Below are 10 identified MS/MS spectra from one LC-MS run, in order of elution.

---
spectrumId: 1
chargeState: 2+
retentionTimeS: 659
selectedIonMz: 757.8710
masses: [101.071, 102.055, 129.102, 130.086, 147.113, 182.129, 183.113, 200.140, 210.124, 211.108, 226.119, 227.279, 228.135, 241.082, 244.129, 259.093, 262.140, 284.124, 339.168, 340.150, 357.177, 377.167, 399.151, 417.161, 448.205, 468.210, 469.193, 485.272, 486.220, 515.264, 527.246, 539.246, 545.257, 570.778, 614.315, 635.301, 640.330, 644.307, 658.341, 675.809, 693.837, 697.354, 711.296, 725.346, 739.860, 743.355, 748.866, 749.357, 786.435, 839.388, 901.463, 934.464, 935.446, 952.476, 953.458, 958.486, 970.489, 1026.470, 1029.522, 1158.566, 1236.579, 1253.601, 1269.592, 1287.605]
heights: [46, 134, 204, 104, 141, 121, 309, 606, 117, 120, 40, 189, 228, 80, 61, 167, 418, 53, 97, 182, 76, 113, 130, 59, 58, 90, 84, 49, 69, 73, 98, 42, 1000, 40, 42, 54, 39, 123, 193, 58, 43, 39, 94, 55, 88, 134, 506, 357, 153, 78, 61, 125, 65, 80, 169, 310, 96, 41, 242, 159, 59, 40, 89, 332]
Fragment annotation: 147.11: y1 | 262.14: y2 | 377.17: y3 | 448.21: y4 | 545.26: y5 | 658.34: y6 | 786.44: y7 | 901.46: y8 | 958.49: y9 | 1029.52: y10 | 515.26: y10^2+ | 1158.57: y11 | 1287.61: y12 | 644.31: y12^2+ | 693.84: y13^2+ | 228.14: b2 | 357.18: b3 | 486.22: b4 | 970.49: b9 | 1253.60: b12 | 129.10: y1-H2O | 130.09: y1-NH3 | 244.13: y2-H2O | 527.25: y5-H2O | 640.33: y6-H2O | 570.78: y11-H2O^2+ | 1269.59: y12-H2O | 635.30: y12-H2O^2+ | 210.12: b2-H2O | 211.11: b2-NH3 | 339.17: b3-H2O | 340.15: b3-NH3 | 468.21: b4-H2O | 469.19: b4-NH3 | 539.25: b5-H2O | 711.30: b7-H2O | 839.39: b8-H2O | 952.48: b9-H2O | 953.46: b9-NH3 | 1236.58: b12-NH3 | 675.81: b13-H2O^2+ | 101.07: a1 | 200.14: a2 | 748.87: p-H2O^2+ | 749.36: p-NH3^2+ | 241.08: int(EE-H2O) | 259.09: int(EE) | 284.12: int(PAD) | 399.15: int(PADD) | 102.06: imm(E)
Best candidate: QVEEAGDKLPADDK (prob. 99%)
Modified residues: none; Precursor mass error: +0.9 ppm; Backbone bonds with an ion: 13 of 13

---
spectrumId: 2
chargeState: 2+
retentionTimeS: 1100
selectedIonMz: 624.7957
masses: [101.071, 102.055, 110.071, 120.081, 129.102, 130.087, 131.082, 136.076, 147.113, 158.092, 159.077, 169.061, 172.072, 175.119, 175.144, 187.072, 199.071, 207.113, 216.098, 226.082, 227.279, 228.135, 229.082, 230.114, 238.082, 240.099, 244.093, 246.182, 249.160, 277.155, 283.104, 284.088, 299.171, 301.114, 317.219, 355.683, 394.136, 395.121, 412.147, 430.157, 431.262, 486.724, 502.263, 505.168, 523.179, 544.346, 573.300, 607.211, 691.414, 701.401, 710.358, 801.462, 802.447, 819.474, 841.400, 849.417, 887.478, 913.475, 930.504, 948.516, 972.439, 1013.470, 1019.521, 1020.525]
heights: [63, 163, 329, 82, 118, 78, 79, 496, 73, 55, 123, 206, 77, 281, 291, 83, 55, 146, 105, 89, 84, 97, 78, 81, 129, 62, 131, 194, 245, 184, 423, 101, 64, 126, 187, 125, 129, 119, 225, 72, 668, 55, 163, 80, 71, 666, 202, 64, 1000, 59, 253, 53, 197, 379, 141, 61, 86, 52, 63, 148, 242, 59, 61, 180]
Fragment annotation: 175.12: y1 | 502.26: y4 | 573.30: y5 | 710.36: y6 | 355.68: y6^2+ | 841.40: y7 | 972.44: y8 | 486.72: y8^2+ | 277.16: b2 | 158.09: y1-NH3 | 249.16: a2 | 102.06: imm(E) | 110.07: imm(H) | 136.08: imm(Y)
Best candidate: YIMMHAPTER (prob. 99%)
Modified residues: none; Precursor mass error: -1.8 ppm; Backbone bonds with an ion: 6 of 9

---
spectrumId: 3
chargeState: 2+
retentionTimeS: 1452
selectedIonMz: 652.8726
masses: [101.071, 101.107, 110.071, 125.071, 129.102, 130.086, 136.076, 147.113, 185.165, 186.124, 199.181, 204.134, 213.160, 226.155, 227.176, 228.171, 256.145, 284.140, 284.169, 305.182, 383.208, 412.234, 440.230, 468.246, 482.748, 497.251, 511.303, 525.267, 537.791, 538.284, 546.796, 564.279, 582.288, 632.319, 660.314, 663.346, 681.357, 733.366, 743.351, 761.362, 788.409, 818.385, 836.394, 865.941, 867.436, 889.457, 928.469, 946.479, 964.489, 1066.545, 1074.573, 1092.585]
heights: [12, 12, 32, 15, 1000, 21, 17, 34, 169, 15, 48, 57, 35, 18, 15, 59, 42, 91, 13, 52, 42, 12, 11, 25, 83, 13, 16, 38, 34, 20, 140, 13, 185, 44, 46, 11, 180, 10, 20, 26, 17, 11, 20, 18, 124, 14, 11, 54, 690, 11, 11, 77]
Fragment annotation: 147.11: y1 | 204.13: y2 | 305.18: y3 | 468.25: y4 | 525.27: y5 | 582.29: y6 | 681.36: y7 | 867.44: y8 | 964.49: y9 | 482.75: y9^2+ | 1092.59: y10 | 546.80: y10^2+ | 213.16: b2 | 129.10: y1-H2O | 130.09: y1-NH3 | 186.12: y2-H2O | 564.28: y6-H2O | 663.35: y7-H2O | 946.48: y9-H2O | 1074.57: y10-H2O | 537.79: y10-H2O^2+ | 538.28: y10-NH3^2+ | 185.17: a2 | 226.16: int(KP) | 228.17: int(VK) | 256.15: int(PW-CO) | 284.14: int(PW) | 383.21: int(PWV) | 412.23: int(KPW) | 440.23: int(PWVG) | 497.25: int(PWVGG) | 511.30: int(VKPW) | 660.31: int(PWVGGY) | 101.11: imm(K) | 136.08: imm(Y)
Best candidate: LVKPWVGGYTGK (prob. 99%)
Modified residues: none; Precursor mass error: +1.4 ppm; Backbone bonds with an ion: 10 of 11

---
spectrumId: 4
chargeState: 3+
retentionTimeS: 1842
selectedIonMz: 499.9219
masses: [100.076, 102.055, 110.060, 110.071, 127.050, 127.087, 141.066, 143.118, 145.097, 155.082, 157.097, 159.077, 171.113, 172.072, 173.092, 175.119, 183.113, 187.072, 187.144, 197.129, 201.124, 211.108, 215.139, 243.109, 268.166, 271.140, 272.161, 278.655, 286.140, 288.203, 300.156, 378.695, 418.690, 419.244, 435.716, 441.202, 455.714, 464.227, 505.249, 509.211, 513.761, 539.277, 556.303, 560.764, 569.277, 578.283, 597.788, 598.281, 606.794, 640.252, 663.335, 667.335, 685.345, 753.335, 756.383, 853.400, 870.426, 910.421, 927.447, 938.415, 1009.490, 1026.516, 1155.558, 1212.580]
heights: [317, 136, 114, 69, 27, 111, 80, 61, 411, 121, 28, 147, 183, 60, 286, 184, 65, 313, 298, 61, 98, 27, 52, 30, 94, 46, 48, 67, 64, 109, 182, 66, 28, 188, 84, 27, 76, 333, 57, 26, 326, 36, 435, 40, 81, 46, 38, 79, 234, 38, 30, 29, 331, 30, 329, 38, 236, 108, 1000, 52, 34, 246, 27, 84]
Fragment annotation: 175.12: y1 | 288.20: y2 | 419.24: y3 | 556.30: y4 | 278.66: y4^2+ | 685.35: y5 | 756.38: y6 | 378.70: y6^2+ | 870.43: y7 | 435.72: y7^2+ | 927.45: y8 | 464.23: y8^2+ | 1026.52: y9 | 513.76: y9^2+ | 1155.56: y10 | 578.28: y10^2+ | 1212.58: y11 | 606.79: y11^2+ | 663.34: y12^2+ | 173.09: b2 | 539.28: y4-NH3 | 667.34: y5-H2O | 853.40: y7-NH3 | 910.42: y8-NH3 | 455.71: y8-NH3^2+ | 1009.49: y9-NH3 | 505.25: y9-NH3^2+ | 569.28: y10-H2O^2+ | 597.79: y11-H2O^2+ | 598.28: y11-NH3^2+ | 155.08: b2-H2O | 268.17: b3-H2O | 145.10: a2 | 143.12: int(LG-CO) | 157.10: int(VG) | 159.08: int(GE-CO) | 171.11: int(LG) | 172.07: int(GN) | 187.07: int(GE) | 187.14: int(TL-CO) | 197.13: int(TL-H2O) | 215.14: int(TL) | 243.11: int(GNA) | 271.14: int(VGN) | 272.16: int(TLG) | 286.14: int(GEV) | 300.16: int(LGE) | 102.06: imm(E) | 110.07: imm(H)
Best candidate: ATLGEVGNAEHMLR (prob. 99%)
Modified residues: none; Precursor mass error: +2.2 ppm; Backbone bonds with an ion: 12 of 13

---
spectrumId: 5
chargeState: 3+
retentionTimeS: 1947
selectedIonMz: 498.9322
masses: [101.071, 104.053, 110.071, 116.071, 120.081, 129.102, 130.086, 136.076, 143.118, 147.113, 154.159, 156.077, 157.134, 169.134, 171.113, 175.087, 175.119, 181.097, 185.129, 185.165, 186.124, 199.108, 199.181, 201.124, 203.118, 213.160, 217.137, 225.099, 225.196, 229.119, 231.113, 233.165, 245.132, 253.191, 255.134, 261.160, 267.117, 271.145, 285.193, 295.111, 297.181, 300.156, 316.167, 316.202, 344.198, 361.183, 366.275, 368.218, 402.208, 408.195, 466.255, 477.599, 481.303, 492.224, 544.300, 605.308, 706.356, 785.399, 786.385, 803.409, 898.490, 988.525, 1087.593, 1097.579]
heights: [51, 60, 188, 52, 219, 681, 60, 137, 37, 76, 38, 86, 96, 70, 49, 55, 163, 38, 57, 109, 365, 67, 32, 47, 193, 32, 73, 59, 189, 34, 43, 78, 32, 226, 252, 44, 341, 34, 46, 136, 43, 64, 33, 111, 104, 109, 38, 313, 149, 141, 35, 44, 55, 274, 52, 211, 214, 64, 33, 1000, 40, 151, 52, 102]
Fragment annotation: 175.12: y1 | 361.18: y3 | 181.10: y3^2+ | 492.22: y4 | 605.31: y5 | 706.36: y6 | 803.41: y7 | 402.21: y7^2+ | 466.26: y8^2+ | 988.53: y9 | 1087.59: y10 | 544.30: y10^2+ | 295.11: b2 | 408.20: b3 | 785.40: y7-H2O | 786.39: y7-NH3 | 231.11: b2-CH4SO | 344.20: b3-CH4SO | 267.12: a2 | 477.60: p-CH4SO^3+ | 171.11: int(PT-CO) | 185.17: int(IV-CO) | 186.12: int(GK) | 199.11: int(PT) | 213.16: int(IV) | 217.14: int(IM-CO) | 233.17: int(FI-CO) | 245.13: int(IM) | 261.16: int(FI) | 285.19: int(VGK) | 104.05: imm(M) | 120.08: imm(F)
Best candidate: M(+15.99)FIVGKPTIMGER (prob. 99%)
Modified residues: oxidation on M1; Precursor mass error: +0.9 ppm; Backbone bonds with an ion: 10 of 12

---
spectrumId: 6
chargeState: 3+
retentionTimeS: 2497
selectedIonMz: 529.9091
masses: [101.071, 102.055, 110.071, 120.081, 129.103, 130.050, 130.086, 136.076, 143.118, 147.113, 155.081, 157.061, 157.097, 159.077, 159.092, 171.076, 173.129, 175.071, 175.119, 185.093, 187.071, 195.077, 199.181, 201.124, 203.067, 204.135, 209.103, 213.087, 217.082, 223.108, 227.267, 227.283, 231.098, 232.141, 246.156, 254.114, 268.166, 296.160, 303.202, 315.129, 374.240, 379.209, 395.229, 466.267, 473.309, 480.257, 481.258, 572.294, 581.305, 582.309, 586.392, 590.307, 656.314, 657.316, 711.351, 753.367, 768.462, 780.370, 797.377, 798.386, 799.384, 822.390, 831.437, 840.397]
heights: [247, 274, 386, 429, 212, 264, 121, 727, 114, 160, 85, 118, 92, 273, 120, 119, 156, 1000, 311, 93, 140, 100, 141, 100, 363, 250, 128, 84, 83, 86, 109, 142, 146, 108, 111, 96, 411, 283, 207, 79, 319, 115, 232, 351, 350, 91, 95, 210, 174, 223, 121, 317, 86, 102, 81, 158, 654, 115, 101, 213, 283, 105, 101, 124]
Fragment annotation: 175.12: y1 | 246.16: y2 | 590.31: y5 | 753.37: y6 | 840.40: y7 | 572.29: y5-H2O | 822.39: y7-H2O | 656.31: y12-H2O^2+ | 102.06: a1 | 231.10: a2 | 120.08: imm(F) | 136.08: imm(Y) | 159.09: imm(W)
Best candidate: EEPSSFASYGTWAR (prob. 90%)
Modified residues: none; Precursor mass error: +3.4 ppm; Backbone bonds with an ion: 5 of 13

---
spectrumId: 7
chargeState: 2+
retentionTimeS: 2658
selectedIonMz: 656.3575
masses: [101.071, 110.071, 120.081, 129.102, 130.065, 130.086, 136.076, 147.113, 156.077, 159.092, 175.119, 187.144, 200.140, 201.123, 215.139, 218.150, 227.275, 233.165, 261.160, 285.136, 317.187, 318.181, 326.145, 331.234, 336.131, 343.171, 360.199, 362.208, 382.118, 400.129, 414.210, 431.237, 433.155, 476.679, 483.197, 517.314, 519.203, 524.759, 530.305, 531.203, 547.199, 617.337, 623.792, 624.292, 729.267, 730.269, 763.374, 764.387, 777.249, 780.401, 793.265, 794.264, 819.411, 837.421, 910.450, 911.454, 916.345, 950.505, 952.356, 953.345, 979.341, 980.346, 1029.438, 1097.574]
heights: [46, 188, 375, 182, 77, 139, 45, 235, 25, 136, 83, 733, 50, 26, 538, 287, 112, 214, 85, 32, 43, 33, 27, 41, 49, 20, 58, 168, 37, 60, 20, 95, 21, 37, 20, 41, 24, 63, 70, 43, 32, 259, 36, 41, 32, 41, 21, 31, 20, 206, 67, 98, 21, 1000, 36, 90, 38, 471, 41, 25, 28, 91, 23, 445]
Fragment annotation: 175.12: y1 | 360.20: y3 | 431.24: y4 | 530.31: y5 | 617.34: y6 | 780.40: y7 | 837.42: y8 | 950.51: y9 | 1097.57: y10 | 215.14: b2 | 362.21: b3 | 343.17: y3-NH3 | 414.21: y4-NH3 | 763.37: y7-NH3 | 819.41: y8-H2O | 187.14: a2 | 233.17: int(LF-CO) | 261.16: int(LF) | 318.18: int(FLG) | 101.07: imm(Q) | 120.08: imm(F) | 136.08: imm(Y)
Best candidate: TLFLGYSVAGQR (prob. 99%)
Modified residues: none; Precursor mass error: +1.6 ppm; Backbone bonds with an ion: 9 of 11
Probable second peptide in the scan: M(+15.99)DHFMDWLAK (2+), giving 147.11: y1 | 218.15: y2 | 331.23: y3 | 400.13: b3 | 517.31: y4 | 547.20: b4 | 793.27: b6 | 910.45: y7 | 979.34: b7

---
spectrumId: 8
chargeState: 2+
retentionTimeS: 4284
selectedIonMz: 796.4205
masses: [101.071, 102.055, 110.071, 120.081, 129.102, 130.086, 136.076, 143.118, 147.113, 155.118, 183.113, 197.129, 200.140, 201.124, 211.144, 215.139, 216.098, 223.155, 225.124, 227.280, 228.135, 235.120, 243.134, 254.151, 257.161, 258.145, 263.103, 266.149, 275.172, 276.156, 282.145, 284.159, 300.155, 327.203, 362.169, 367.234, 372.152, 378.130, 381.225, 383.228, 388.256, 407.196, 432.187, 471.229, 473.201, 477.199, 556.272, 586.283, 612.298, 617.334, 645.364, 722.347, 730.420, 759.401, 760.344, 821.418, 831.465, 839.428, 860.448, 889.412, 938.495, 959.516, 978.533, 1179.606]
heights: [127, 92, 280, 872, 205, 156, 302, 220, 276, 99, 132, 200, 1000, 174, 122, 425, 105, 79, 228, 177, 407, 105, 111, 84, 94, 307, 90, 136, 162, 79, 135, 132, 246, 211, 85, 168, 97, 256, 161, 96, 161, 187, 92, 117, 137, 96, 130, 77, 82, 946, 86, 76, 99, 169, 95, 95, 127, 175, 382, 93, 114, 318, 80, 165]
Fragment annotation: 147.11: y1 | 276.16: y2 | 407.20: y3 | 617.33: y5 | 730.42: y6 | 831.47: y7 | 978.53: y8 | 1179.61: y10 | 243.13: b2 | 300.16: b3 | 129.10: y1-H2O | 130.09: y1-NH3 | 258.15: y2-H2O | 225.12: b2-H2O | 282.15: b3-H2O | 102.06: a1 | 215.14: a2 | 471.23: int(PLME) | 120.08: imm(F)
Best candidate: EIGISNFTIPLMEK (prob. 90%)
Modified residues: none; Precursor mass error: -3.9 ppm; Backbone bonds with an ion: 10 of 13
Probable second peptide in the scan: NIVNDPSVVFDDIVTNEQIQK (3+), giving 228.14: b2 | 275.17: y2 | 327.20: b3 | 388.26: y3 | 556.27: b5 | 759.40: y6 | 839.43: b8 | 860.45: y7 | 938.50: b9 | 959.52: y8

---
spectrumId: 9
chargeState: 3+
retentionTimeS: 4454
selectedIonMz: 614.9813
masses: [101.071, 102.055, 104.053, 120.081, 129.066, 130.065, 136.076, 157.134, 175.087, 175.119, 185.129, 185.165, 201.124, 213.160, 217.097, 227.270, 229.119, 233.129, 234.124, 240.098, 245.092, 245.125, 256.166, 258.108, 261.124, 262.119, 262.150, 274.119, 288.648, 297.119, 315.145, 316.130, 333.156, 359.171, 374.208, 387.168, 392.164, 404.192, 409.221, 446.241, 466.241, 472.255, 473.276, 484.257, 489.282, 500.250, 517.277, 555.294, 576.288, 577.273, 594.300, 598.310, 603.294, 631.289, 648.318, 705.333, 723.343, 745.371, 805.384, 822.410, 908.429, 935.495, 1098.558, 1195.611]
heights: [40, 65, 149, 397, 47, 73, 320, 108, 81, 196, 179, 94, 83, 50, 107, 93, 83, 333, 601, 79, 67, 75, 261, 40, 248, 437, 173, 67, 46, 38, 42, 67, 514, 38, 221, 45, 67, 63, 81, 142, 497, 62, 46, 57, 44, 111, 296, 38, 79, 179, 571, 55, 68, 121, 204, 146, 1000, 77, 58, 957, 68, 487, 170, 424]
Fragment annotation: 175.12: y1 | 262.15: y2 | 409.22: y3 | 466.24: y4 | 594.30: y5 | 723.34: y6 | 822.41: y7 | 935.50: y8 | 1098.56: y9 | 1195.61: y10 | 598.31: y10^2+ | 262.12: b2 | 333.16: b3 | 446.24: b4 | 517.28: b5 | 648.32: b6 | 745.37: b7 | 908.43: b8 | 245.13: y2-NH3 | 576.29: y5-H2O | 577.27: y5-NH3 | 288.65: y5-H2O^2+ | 705.33: y6-H2O | 805.38: y7-NH3 | 245.09: b2-NH3 | 315.15: b3-H2O | 316.13: b3-NH3 | 500.25: b5-NH3 | 631.29: b6-NH3 | 234.12: a2 | 489.28: a5 | 157.13: int(AL-CO) | 185.13: int(AL) | 185.17: int(LV-CO) | 201.12: int(VE-CO) | 213.16: int(LV) | 229.12: int(VE) | 233.13: int(PY-CO) | 240.10: int(EQ-H2O) | 256.17: int(ALA) | 258.11: int(EQ) | 261.12: int(PY) | 374.21: int(PYL) | 392.16: int(MPY) | 473.28: int(PYLV) | 101.07: imm(Q) | 102.06: imm(E) | 104.05: imm(M) | 120.08: imm(F) | 136.08: imm(Y)
Best candidate: NFALAMPYLVEQGFSR (prob. 99%)
Modified residues: none; Precursor mass error: +4.7 ppm; Backbone bonds with an ion: 14 of 15

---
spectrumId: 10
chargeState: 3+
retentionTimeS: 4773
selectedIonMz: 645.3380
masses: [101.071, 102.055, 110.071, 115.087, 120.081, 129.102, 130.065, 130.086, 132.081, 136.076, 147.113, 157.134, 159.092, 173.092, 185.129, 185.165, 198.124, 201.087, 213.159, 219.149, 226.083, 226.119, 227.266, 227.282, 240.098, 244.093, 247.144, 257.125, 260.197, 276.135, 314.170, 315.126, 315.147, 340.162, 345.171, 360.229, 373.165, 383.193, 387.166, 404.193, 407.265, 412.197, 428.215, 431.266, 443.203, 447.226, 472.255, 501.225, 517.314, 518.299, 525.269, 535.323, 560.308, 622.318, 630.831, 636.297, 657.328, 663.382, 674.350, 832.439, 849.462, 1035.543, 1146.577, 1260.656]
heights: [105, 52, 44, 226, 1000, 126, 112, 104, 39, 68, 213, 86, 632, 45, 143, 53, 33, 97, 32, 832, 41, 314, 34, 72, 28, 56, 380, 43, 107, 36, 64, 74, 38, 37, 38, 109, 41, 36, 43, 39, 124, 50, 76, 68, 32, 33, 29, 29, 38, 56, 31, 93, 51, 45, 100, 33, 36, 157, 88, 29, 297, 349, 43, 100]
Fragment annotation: 147.11: y1 | 260.20: y2 | 407.27: y3 | 535.32: y4 | 663.38: y5 | 849.46: y6 | 1035.54: y7 | 1260.66: y9 | 630.83: y9^2+ | 247.14: b2 | 360.23: b3 | 431.27: b4 | 560.31: b5 | 674.35: b6 | 129.10: y1-H2O | 130.09: y1-NH3 | 517.31: y4-H2O | 518.30: y4-NH3 | 832.44: y6-NH3 | 1146.58: y8-NH3 | 622.32: y9-NH3^2+ | 657.33: b6-NH3 | 219.15: a2 | 157.13: int(IA-CO) | 173.09: int(AE-CO) | 185.13: int(IA) | 185.17: int(VI-CO) | 198.12: int(PQ-CO) | 201.09: int(AE) | 213.16: int(VI) | 226.08: int(EN-H2O) | 226.12: int(PQ) | 244.09: int(EN) | 257.13: int(QQ) | 276.14: int(QF) | 314.17: int(IAE) | 315.15: int(QW) | 340.16: int(NPQ) | 345.17: int(WW-CO) | 373.17: int(WW) | 404.19: int(QQF) | 412.20: int(PQW) | 428.22: int(IAEN) | 443.20: int(WQQ) | 501.23: int(QWW) | 101.07: imm(Q) | 102.06: imm(E) | 120.08: imm(F) | 159.09: imm(W)
Best candidate: FVIAENPQWWQQFLK (prob. 99%)
Modified residues: none; Precursor mass error: +1.8 ppm; Backbone bonds with an ion: 12 of 14

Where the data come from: Enzyme used for proteolysis: trypsin. Fragmentation | HCD.